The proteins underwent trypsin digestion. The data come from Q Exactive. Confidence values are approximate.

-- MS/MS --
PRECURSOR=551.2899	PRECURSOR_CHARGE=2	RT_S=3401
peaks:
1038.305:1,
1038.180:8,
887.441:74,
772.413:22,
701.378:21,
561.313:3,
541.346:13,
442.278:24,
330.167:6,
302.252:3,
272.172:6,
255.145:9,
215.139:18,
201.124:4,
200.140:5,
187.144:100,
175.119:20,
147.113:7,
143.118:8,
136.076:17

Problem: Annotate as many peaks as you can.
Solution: 175.119 y1, 187.144 a2, 215.139 b2, 255.145 y2-NH3, 272.172 y2, 330.167 b3, 442.278 y4, 541.346 y5, 701.378 y6, 772.413 y7, 887.441 y8

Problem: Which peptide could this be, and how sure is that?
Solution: TLDAC[Carbamidomethyl]VGLPR, 99%